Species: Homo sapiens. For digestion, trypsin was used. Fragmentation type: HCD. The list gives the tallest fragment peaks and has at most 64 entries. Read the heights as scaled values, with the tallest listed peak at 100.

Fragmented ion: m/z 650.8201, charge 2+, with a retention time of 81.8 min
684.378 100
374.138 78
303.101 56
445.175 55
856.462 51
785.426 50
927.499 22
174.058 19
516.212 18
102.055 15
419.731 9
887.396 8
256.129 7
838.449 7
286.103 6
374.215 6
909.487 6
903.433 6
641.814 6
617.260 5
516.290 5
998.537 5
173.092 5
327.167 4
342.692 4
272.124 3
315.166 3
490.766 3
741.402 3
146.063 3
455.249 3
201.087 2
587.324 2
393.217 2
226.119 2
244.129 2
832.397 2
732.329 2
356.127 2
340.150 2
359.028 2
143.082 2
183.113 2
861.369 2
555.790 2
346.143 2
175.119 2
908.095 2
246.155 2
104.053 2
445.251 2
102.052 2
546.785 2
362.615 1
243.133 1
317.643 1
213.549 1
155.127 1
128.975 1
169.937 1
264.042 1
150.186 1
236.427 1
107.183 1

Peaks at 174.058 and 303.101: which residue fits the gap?
The spacing of 129.043 matches glutamate (E), whose residue mass is 129.043.

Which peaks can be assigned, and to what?
y1 at 175.12; y2 at 246.16; y4 at 374.22; y5 at 445.25; y6 at 516.29; y7 at 587.32; y8 at 684.38; y8²⁺ at 342.69; y9 at 785.43; y9²⁺ at 393.22; y10 at 856.46; y11 at 927.50; y12 at 998.54; b1 at 174.06; b2 at 303.10; b3 at 374.14; b4 at 445.18; b5 at 516.21; b6 at 617.26; y10-H2O at 838.45; y10-H2O²⁺ at 419.73; y11-H2O at 909.49; y11-H2O²⁺ at 455.25; y12-H2O²⁺ at 490.77; b3-H2O at 356.13; a1 at 146.06; a3 at 346.14; precursor-H2O²⁺ at 641.81; internal AA at 143.08; internal AT at 173.09; internal EA at 201.09; internal AAT-H2O at 226.12; internal AAT at 244.13; internal EAA at 272.12; internal AAAT at 315.17; immonium E at 102.06; immonium M at 104.05

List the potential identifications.
[+42.0106]-MEAAATPAAAGAAR (almost certain, 99%)

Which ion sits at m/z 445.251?
m/z 445.251 = y5; the last 5 residues (AGAAR), charge 1+.